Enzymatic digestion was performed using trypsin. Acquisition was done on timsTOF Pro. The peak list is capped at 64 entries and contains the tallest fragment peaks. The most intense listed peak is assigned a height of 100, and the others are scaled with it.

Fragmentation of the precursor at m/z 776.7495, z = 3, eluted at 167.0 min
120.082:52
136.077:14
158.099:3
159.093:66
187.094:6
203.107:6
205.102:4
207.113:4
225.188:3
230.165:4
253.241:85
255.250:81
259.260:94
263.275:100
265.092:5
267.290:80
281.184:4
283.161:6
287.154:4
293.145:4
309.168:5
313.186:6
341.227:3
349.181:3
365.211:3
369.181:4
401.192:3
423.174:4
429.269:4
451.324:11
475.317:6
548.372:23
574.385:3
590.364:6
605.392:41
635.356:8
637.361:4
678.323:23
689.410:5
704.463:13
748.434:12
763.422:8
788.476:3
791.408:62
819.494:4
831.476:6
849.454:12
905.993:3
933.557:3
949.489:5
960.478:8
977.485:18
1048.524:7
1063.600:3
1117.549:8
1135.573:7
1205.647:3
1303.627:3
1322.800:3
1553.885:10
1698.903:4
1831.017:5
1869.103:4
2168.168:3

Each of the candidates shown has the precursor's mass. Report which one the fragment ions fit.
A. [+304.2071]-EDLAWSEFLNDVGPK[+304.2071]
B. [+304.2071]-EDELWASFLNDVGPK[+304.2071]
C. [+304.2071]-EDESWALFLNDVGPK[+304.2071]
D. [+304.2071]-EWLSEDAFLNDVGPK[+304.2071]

Final answer: B, [+304.2071]-EDELWASFLNDVGPK[+304.2071]. Number of matched b and y ions: 6 for A, 10 for B, 8 for C and 7 for D.

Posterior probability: 0.99
Fragment ions:
immonium W: 159.09
b4: 791.41
immonium F: 120.08
y3: 605.39
b3: 678.32
y2: 548.37
b5: 977.49
y4: 704.46
y1: 451.32
b7-H2O: 1117.55
b7: 1135.57
b6: 1048.52
a5: 949.49
y5: 819.49